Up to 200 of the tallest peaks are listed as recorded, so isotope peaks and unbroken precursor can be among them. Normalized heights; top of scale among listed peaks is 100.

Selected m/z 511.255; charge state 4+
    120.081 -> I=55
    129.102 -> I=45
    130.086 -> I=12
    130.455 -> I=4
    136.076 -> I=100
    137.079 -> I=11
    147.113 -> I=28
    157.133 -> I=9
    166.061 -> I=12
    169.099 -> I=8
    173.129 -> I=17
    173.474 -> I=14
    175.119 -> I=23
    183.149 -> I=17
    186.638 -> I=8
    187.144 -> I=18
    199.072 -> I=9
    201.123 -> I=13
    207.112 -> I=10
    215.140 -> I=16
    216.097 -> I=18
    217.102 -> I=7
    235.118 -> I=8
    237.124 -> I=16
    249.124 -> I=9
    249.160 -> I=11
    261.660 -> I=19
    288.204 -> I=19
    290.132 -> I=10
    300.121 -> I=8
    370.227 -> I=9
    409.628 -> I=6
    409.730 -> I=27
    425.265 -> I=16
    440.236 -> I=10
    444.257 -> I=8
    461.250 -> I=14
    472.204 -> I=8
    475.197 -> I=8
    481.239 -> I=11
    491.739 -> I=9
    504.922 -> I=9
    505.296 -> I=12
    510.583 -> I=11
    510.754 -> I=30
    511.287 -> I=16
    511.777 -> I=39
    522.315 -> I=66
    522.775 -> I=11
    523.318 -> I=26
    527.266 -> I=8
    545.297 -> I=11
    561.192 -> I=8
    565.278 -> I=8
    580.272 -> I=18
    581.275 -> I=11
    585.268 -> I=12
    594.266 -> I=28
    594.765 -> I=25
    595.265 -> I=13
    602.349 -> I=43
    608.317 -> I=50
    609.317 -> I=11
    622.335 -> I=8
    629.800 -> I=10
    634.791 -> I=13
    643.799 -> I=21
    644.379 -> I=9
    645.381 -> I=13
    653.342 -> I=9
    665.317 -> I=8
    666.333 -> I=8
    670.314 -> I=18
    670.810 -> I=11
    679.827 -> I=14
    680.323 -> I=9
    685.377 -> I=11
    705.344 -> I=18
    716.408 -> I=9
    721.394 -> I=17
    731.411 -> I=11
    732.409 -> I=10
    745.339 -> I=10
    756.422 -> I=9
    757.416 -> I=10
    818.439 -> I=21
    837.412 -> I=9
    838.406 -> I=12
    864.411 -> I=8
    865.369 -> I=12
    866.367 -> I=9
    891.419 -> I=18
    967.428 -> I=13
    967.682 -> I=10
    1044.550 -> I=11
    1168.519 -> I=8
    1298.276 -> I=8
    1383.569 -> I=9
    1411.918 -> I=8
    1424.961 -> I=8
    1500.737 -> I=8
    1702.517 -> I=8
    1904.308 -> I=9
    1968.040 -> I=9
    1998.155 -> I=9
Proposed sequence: [Formyl]-HEEHERPPFVAYPHLR
Confidence: 0.85
Next best: another sequence or form (prob. 0.15)
Formula: C93H132N28O25; Matched intensity: 32%; Bonds covered: 9 of 15; Source protein: Cytochrome c oxidase subunit 6A1, mitochondrial (Cox6a1, P43024); Organism: Mus musculus; Precursor neutral mass: 2040.991 Da
Interpreted peaks: imm(Y) at 136.076, y4 at 522.315, imm(F) at 120.081, b9^2 at 594.266, y4 13C at 523.318, b9^2 13C at 594.765, y1 at 175.119, b10^2 at 643.799, y2 at 288.204, y4^2 at 261.660, b11-H2O^2 at 670.314, y3 at 425.265, b10-H2O^2 at 634.791, b9^2 13C2 at 595.265, b1 at 166.061, b9-H2O^2 at 585.268, imm(Y) 13C at 137.079, b11-H2O^2 13C at 670.810, y5 at 685.377, y6 at 756.422, b7^2 at 472.204

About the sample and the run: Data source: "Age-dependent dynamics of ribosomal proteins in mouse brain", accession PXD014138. Species: Mus musculus. The sample: strain: CD-1 IGS. The proteins underwent trypsin digestion. The spectra were recorded on Orbitrap Fusion.